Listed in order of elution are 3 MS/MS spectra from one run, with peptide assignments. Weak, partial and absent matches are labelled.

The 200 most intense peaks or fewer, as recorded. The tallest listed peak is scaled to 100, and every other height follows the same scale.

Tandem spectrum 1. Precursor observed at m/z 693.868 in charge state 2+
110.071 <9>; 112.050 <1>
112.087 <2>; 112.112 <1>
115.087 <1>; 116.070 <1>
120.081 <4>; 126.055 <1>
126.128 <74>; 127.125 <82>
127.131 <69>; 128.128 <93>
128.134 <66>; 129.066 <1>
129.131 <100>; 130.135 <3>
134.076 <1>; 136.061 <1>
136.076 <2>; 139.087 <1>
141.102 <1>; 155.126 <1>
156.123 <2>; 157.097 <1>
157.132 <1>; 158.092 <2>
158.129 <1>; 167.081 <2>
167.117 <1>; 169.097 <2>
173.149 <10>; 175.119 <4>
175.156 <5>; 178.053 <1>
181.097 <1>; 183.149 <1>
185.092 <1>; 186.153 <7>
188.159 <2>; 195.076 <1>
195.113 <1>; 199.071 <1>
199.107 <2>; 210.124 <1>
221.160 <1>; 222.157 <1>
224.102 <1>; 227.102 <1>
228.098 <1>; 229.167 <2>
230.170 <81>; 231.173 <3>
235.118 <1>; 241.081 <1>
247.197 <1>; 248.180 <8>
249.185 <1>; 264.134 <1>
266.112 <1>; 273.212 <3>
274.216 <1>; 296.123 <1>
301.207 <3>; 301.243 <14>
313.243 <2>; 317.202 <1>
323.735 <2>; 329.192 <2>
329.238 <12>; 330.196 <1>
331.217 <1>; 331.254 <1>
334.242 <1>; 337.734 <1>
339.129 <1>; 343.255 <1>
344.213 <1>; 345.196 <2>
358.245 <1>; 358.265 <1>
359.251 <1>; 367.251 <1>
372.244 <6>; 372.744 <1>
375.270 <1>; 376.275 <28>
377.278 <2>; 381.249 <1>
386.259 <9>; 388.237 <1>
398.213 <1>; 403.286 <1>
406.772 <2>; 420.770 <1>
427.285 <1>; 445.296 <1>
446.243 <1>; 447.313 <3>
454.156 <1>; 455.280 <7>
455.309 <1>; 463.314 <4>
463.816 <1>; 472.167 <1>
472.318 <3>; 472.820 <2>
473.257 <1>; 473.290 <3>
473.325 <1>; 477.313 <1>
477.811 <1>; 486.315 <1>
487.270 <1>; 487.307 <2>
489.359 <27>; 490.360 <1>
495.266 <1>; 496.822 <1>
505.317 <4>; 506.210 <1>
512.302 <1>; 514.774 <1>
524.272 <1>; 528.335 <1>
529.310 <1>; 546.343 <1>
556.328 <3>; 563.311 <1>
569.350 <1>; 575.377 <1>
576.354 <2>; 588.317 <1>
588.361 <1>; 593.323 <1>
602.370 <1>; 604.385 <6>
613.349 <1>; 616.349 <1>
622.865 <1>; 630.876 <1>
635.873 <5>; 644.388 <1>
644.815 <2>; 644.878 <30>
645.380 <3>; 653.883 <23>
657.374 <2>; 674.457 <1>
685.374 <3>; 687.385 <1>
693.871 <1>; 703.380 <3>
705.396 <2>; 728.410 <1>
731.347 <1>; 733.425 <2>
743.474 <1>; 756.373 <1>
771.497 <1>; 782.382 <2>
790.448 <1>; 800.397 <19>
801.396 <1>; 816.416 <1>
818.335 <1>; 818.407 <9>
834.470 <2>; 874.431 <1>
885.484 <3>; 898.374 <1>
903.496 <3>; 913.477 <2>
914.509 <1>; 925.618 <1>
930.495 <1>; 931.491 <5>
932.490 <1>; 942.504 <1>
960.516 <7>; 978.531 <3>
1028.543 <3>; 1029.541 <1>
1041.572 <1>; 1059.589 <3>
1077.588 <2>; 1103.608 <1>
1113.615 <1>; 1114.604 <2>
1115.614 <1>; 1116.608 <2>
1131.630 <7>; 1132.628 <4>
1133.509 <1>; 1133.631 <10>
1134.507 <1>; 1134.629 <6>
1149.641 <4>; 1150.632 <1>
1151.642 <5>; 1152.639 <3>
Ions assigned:
376.275,y1
505.317,y2
733.425,y4
834.470,y5
301.207,b1
372.244,b2
358.265,y1-H2O
359.251,y1-NH3
487.307,y2-H2O
455.280,b3-H3PO4
556.328,b4-H3PO4
913.477,b7-H3PO4
273.212,a1
644.878,p-H3PO4(2+)
693.871,p(2+)
230.170,cleaved tag
126.128,tag reporter
127.125,tag reporter
127.131,tag reporter
128.128,tag reporter
128.134,tag reporter
129.131,tag reporter
130.135,tag reporter
231.173,cleaved tag iso1
274.216,a1 iso1
377.278,y1 iso1
645.380,p-H3PO4(2+) iso1
Candidate: [TMT6plex]-AAT[Phospho]TLDEK[TMT6plex]
Match confidence: fair, 65%
Alternative assignments: [TMT6plex]-AATT[Phospho]LDEK[TMT6plex] [speculative, 35%]
From protein: Probable ATP-dependent RNA helicase DDX27 (DDX27, Q96GQ7)
Precursor neutral mass: 1385.721 Da

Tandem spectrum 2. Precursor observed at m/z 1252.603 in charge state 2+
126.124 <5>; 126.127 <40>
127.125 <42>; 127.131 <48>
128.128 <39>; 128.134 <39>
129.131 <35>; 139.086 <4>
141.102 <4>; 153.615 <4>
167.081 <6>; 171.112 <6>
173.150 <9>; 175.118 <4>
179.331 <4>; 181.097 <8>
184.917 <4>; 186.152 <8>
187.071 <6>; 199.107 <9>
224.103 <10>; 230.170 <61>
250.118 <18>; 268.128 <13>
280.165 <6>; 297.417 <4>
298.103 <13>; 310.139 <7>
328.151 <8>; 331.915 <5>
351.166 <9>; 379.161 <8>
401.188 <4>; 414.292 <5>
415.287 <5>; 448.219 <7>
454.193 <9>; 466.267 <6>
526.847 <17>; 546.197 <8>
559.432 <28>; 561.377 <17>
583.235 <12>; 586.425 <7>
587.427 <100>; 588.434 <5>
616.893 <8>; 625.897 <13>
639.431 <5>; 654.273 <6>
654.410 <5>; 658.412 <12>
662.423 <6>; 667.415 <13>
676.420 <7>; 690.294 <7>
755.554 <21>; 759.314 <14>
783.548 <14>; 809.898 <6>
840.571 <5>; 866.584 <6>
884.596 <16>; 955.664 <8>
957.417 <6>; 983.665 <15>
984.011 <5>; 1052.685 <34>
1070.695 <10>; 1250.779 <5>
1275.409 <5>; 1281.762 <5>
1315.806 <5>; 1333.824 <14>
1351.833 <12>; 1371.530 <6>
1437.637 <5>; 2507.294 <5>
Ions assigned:
690.294,y7
587.427,b1
783.548,b3
884.596,b4
983.665,b5
759.314,y8-H3PO4
957.417,y10-H3PO4
866.584,b4-H2O
1052.685,b6-H3PO4
1250.779,b8-H3PO4
1351.833,b9-H3PO4
676.420,b9-H3PO4(2+)
559.432,a1
755.554,a3
955.664,a5
310.139,internal PTE-H2O
328.151,internal PTE
230.170,cleaved tag
126.124,tag reporter
126.127,tag reporter
127.125,tag reporter
127.131,tag reporter
128.128,tag reporter
128.134,tag reporter
129.131,tag reporter
588.434,b1 iso1
Candidate: [TMT6plex]-K[TMT6plex]PVTVS[Phospho]PTTPTS[Phospho]PTEGEAS
Match confidence: fair, 80%
Alternative assignments: [TMT6plex]-K[TMT6plex]PVTVSPT[Phospho]TPTS[Phospho]PTEGEAS [speculative, 15%]
From protein: Cytoplasmic dynein 1 light intermediate chain 1 (DYNC1LI1, Q9Y6G9)
Precursor neutral mass: 2503.191 Da

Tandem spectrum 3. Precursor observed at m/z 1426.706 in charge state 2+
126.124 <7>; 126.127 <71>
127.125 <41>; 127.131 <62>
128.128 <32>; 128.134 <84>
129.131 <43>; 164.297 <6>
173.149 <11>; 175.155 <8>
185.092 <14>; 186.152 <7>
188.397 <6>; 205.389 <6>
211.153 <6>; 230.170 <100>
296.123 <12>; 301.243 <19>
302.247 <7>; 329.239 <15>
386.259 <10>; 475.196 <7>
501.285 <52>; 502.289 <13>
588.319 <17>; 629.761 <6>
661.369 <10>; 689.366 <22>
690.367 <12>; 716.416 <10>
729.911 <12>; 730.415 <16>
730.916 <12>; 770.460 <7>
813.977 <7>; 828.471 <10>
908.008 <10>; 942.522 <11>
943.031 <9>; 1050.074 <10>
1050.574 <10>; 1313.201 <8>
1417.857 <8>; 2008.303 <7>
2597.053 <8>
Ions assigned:
329.239,b1
386.259,b2
501.285,b3
588.319,b4
689.366,b5
942.522,b15(2+)
185.092,y2-H3PO4
301.243,a1
661.369,a5
770.460,internal PVSEK[TMT6plex]
230.170,cleaved tag
126.124,tag reporter
126.127,tag reporter
127.125,tag reporter
127.131,tag reporter
128.128,tag reporter
128.134,tag reporter
129.131,tag reporter
302.247,a1 iso1
502.289,b3 iso1
690.367,b5 iso1
943.031,b15(2+) iso1
Candidate: [TMT6plex]-VGDSTPVSEK[TMT6plex]PVSAAVDANASES[Phospho]P
Match confidence: fair, 80%
Alternative assignments: [TMT6plex]-VGDSTPVSEK[TMT6plex]PVSAAVDANAS[Phospho]ESP [speculative, 5%]
From protein: Golgi reassembly-stacking protein 2 (GORASP2, Q9H8Y8)
Precursor neutral mass: 2851.397 Da

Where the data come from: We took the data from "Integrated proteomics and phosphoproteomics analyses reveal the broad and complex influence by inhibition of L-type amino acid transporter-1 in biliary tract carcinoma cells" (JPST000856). The origin of the sample is Homo sapiens. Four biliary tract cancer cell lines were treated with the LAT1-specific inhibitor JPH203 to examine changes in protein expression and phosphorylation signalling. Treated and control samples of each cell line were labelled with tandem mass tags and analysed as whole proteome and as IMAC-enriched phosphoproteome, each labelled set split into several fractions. The sample: strain: HuCCT1; material: biliary tract cancer cells; extract: IMAC phosphopeptide enrichment. The peptides result from digestion with trypsin. The measurements were made on Q Exactive.